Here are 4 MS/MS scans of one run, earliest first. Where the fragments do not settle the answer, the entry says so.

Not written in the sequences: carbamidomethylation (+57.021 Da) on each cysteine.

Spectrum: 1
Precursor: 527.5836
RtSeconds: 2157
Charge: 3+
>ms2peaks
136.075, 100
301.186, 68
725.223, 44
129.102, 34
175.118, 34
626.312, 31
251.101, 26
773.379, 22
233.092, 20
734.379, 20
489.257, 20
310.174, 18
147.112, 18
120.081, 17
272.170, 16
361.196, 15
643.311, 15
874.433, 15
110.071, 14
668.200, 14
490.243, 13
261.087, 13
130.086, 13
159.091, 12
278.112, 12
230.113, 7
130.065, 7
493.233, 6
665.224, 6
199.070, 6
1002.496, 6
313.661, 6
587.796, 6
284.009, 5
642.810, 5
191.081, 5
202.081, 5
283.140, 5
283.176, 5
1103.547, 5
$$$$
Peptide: YNQATQTFHQWR picked at isotope +1
Reliability: good, 90%
Calculated monoisotopic mass: 1578.7328 Da
Fragment ions: immonium H 110.071; immonium F 120.081; immonium Y 136.075; immonium W 159.091; y1 175.118; int. TQ 230.113; b2-NH3 261.087; b2 278.112; y4++ 313.661; y2 361.196; y3 489.257; y7-NH3++ 493.233; y9++ 587.796; y4 626.312; y10-H2O++ 642.810; y10-NH3++ 643.311; y5 773.379; y6 874.433; y7 1002.496; y8 1103.547

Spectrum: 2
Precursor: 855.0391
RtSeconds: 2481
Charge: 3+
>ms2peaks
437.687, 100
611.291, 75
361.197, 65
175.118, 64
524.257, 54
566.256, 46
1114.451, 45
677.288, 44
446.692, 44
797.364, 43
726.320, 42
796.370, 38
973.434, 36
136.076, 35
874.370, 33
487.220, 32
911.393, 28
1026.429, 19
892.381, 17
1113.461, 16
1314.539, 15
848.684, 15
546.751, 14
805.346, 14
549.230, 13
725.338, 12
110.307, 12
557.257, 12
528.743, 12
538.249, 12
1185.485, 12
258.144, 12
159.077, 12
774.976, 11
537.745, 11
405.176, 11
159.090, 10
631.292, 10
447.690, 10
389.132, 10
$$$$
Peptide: (ac)-YGSGSGQQSVTGVEASDDANSYWR
Reliability: good, 90%
Calculated monoisotopic mass: 2562.0895 Da
Fragment ions: immonium Y 136.076; int. TG 159.077; immonium W 159.090; y1 175.118; int. VTG 258.144; y2 361.197; y7-NH3++ 447.690; y3 524.257; y4 611.291; y5 725.338; y13-H2O++ 726.320; y6 796.370; y7 911.393; y8 1026.429; y9 1113.461

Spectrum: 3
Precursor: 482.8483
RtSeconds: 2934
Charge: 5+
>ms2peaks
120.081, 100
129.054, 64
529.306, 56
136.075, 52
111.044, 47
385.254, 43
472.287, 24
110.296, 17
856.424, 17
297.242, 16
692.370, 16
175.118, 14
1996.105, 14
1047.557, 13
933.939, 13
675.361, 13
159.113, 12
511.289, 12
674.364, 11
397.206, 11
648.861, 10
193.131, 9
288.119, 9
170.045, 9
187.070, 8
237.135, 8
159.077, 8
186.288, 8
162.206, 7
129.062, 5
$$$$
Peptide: FQHVGTSVFLSVTGEQYGSPIR picked at isotope +1
Reliability: good, 90%
Calculated monoisotopic mass: 2408.2125 Da
Fragment ions: immonium F 120.081; immonium Y 136.075; int. GT 159.077; y1 175.118; int. GE 187.070; y3++ 193.131; int. HV 237.135; int. TGE 288.119; y3 385.254; y4 472.287; y5 529.306; y6-H2O 674.364; y6 692.370; b8 856.424

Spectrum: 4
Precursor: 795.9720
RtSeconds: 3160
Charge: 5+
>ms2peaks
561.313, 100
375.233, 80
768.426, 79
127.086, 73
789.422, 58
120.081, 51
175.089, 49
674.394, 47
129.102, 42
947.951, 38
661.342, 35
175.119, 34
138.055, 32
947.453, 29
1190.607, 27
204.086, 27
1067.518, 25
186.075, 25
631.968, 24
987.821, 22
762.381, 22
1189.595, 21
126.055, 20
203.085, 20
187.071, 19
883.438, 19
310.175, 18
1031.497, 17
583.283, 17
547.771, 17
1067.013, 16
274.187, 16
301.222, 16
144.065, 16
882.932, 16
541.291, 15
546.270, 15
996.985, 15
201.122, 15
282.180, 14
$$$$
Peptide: (ac)-NLHTHHFPSPLSNNQEVSAFGEDGEGDDLDLWTVR
Reliability: tentative, 60%
Fragment ions: immonium F 120.081; y1 175.119; y2 274.187; y3 375.233; y4 561.313; y5 674.394; y6 789.422

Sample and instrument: The sample comes from Homo sapiens. Peptides were generated by digestion with trypsin. Spectra were acquired by HCD fragmentation.